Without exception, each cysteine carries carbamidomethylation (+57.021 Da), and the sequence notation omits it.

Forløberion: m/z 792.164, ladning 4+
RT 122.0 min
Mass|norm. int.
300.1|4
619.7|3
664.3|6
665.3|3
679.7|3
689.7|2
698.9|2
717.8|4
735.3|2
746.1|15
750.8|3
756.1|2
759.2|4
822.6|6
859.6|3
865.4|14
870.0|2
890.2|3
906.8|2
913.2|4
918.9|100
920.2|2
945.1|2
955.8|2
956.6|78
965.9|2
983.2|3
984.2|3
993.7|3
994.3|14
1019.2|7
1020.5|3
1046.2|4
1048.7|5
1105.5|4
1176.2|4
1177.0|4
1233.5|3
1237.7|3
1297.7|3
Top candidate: DALLCEITTLASVYHKLPESFIGQGKFGA
Confidence: very likely, 90%
Mods: only the fixed ones
Explained intensity: 46%
Cleavages seen: 8 of 28
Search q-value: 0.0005
From protein: AP-1 complex subunit beta-1 (apl2, O43079)
Measured neutral mass: 3164.627 Da
Order taken from the database: D1-L3, E6-I7, T8-A11, S12-V13, Y14-L17, P18-I22, G23-A29
Annotated peaks:
- b3, 300.1
- y7, 664.3
- y7 isotope, 665.3
- y24^3+, 865.4
- y16^2+, 890.2
- y25^3+, 918.9
- y18^2+, 983.2
- y10-NH3 or y27^3+, 994.3
- y22^2+, 1176.2
- y12, 1237.7

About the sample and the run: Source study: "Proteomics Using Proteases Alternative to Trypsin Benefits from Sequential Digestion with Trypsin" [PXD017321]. This sample is of Schizosaccharomyces pombe OY26 origin. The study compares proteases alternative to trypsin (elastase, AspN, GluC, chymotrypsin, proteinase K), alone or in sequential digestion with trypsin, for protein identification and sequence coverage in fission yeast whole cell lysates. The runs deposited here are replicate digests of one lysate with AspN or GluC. The sample: strain: oy26; material: whole cell lysate; extract: in-gel digest with AspN. The proteins underwent Asp-N digestion. Mass spectrometer LTQ Orbitrap Elite, fragmentation CID. The fragment scans are low resolution (about ±0.5 m/z).